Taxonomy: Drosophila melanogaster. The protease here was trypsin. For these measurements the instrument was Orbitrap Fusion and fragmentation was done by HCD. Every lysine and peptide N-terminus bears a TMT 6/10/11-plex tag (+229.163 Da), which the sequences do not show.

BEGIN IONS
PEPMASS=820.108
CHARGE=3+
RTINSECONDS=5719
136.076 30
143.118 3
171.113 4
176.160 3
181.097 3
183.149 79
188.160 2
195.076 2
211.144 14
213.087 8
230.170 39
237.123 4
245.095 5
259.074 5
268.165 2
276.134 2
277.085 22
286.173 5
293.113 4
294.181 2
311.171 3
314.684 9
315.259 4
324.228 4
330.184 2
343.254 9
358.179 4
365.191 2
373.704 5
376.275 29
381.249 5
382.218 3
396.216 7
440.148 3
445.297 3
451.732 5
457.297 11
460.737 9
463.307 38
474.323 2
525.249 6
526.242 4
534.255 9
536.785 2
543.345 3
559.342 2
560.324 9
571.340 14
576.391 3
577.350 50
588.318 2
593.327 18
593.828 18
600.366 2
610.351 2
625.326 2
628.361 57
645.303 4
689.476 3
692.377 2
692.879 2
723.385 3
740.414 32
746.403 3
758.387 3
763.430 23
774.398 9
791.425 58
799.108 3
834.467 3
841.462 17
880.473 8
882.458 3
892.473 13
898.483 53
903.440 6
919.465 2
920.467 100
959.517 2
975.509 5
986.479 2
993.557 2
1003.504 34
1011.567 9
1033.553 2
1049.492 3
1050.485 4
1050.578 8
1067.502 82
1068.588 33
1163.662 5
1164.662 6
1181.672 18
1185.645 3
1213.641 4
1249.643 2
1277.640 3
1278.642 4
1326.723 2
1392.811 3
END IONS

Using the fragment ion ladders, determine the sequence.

The precursor at m/z 820.108 with charge 3+ has a neutral mass of 2457.302 Da.

Series: y; read from: C-terminus; start: water plus a proton (19.018):
y1 376.275: +357.257 = K(+229.16)
y2 463.307: +87.032 = S
y3 577.350: +114.043 = N
y4 740.414: +163.064 = Y
y5 841.462: +101.048 = T
y6 898.483: +57.021 = G
y7 1011.567: +113.084 = L/I
y8 1068.588: +57.021 = G
y9 1181.672: +113.084 = L/I
Remaining mass between the last y ion and MH+: 1276.64 = residues not identified by this step

b ions read from the N-terminal end; the starting point is a proton (1.007):
b1 343.254: +342.247 = L/I with the terminal +229.16
b2 457.297: +114.043 = N
b3 571.340: +114.043 = N
b4 628.361: +57.021 = G
b5 791.425: +163.064 = Y
b6 920.467: +129.042 = E
b7 1067.502: +147.035 = M(+15.99)
b9 1277.640: +210.138 = maybe L/I + P; order not shown

Together the steps give LNNGYEM(ox){210.138}LGLGTYNSK, with each open stretch written as its mass. L = Leu or Ile.

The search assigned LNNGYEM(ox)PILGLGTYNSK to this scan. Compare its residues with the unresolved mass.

Gap 210.138 -> PI (210.137)
The whole peptide comes to 2457.298 Da, against 2457.302 measured.

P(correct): 0.99
What each peak is: 136.076 (imm. Y); 143.118 (int. LG-CO); 171.113 (int. LG); 183.149 (int. PI-CO); 211.144 (int. PI); 230.170 (whole tag); 245.095 (int. M(ox)P); 259.074 (int. EM(ox)-H2O); 277.085 (int. EM(ox)); 293.113 (int. YE); 315.259 (a(1)); 324.228 (int. PIL); 343.254 (b(1)); 358.179 (int. M(ox)PI); 376.275 (y(1)); 381.249 (int. PILG); 440.148 (int. YEM(ox)); 445.297 (y(2)-H2O); 457.297 (b(2)); 463.307 (y(2)); 543.345 (a(3)); 559.342 (y(3)-H2O); 560.324 (y(3)-NH3); 571.340 (b(3)); 577.350 (y(3)); 600.366 (a(4)); 610.351 (b(4)-H2O); 628.361 (b(4)); 723.385 (y(4)-NH3); 740.414 (y(4)); 763.430 (a(5)); 774.398 (b(5)-NH3); 791.425 (b(5)); 841.462 (y(5)); 880.473 (y(6)-H2O); 892.473 (a(6)); 898.483 (y(6)); 903.440 (b(6)-NH3); 920.467 (b(6)); 993.557 (y(7)-H2O); 1003.504 (b(7)-CH4SO); 1011.567 (y(7)); 1049.492 (b(7)-H2O); 1050.485 (b(7)-NH3); 1050.578 (y(8)-H2O); 1067.502 (b(7)); 1068.588 (y(8)); 1163.662 (y(9)-H2O); 1164.662 (y(9)-H2O 13C); 1181.672 (y(9)); 1213.641 (b(9)-CH4SO); 1249.643 (a(9)); 1277.640 (b(9)); 1278.642 (b(9) 13C); 1326.723 (b(10)-CH4SO)